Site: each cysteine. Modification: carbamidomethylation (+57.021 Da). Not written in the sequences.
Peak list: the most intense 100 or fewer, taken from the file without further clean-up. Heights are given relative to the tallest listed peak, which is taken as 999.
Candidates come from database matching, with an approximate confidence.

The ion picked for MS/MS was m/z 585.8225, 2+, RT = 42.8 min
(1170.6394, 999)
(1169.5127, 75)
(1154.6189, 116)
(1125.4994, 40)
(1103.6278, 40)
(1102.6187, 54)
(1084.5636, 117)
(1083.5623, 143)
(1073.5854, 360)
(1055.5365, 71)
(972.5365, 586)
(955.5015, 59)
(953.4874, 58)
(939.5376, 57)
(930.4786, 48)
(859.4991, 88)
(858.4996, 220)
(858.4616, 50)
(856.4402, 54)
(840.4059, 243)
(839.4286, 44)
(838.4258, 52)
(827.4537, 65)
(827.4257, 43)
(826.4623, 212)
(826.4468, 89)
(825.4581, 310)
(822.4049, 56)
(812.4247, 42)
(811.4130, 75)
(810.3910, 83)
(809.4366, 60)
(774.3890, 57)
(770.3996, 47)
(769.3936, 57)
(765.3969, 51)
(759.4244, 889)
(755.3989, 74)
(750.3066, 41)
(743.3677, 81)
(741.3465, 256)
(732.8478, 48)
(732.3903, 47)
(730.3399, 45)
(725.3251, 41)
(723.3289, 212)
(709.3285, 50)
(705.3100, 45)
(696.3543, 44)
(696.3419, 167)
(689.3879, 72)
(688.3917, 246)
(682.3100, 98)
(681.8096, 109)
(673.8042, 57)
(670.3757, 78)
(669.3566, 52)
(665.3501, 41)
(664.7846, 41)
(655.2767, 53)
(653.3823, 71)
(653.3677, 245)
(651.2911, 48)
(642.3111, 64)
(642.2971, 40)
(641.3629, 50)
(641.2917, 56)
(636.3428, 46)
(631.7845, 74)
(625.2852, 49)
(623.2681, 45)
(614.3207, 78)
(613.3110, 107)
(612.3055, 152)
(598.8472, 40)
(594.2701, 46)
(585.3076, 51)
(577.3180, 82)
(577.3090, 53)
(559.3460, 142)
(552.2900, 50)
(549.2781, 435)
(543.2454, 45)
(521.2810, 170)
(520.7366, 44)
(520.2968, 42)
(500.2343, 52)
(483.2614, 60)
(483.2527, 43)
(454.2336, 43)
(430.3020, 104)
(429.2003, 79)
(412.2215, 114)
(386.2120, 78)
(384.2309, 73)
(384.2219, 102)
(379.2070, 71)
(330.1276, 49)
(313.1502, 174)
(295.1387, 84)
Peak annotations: 430.3020 = y4 | 559.3460 = y5 +E | 688.3917 = y6 +E | 759.4244 = y7 +A | 858.4996 = y8 +V | 972.5365 = y9 +N | 1073.5854 = y10 +T | 313.1502 = b3 +PTN | 412.2215 = b4 +V | 483.2527 = b5 +A | 612.3055 = b6 +E | 741.3465 = b7 +E | 840.4059 = b8 +V | 953.4874 = b9 +I | 670.3757 = y6-H2O | 955.5015 = y9-NH3 | 295.1387 = b3-H2O | 723.3289 = b7-H2O | 822.4049 = b8-H2O | 384.2219 = a4 | 577.3090 = precursor-NH3 2+ | 1170.6394 = precursor | 330.1276 = AEE internal | 429.2003 = VAEE internal | 613.3110 = b6 13C | 859.4991 = y8 13C
Possible peptides: {"PTNVAEEVIAK": "99%"}
Formula: C51H87N13O18 | Share of listed intensity explained: 50% | Bonds covered: 9 of 10 | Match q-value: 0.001 | Specificity: one end was not made by the enzyme

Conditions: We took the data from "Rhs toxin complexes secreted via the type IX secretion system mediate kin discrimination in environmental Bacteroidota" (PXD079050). The sample originates from Chryseobacterium nematophagum. Conditions of this sample: material: culture supernatant (secreted proteins); time: overnight culture; extract: TCA precipitation. Cleaved with trypsin. Source instrument: timsTOF HT.